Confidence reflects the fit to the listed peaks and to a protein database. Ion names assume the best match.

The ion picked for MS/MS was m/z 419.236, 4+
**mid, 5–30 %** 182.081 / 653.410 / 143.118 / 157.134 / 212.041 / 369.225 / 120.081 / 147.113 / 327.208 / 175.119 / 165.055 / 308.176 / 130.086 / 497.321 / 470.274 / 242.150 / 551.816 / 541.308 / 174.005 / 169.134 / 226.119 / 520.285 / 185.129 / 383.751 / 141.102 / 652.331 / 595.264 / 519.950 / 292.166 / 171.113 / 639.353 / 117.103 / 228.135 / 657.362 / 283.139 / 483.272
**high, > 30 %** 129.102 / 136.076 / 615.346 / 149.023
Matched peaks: y1 +K 147.113 | y6 615.346 | y6++ 308.176 | y10++ 551.816 | b2 +VQ 228.135 | y1-H2O 129.102 | y1-NH3 130.086 | b6-NH3 652.331 | int. PGQ 283.139 | imm Y 136.076
Candidates, best first: {"VQTDKPVYKPGQSVK": "85%"}
Molecular formula: C75H124N20O23
Bonds covered: 4 of 14
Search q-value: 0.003
Termini: one end was not made by the enzyme
Order not shown by the fragments: V1-Q2, T3-K5, P6-K9, P10-V14

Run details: Proteolytic enzyme: trypsin. Which fragmentation method? HCD.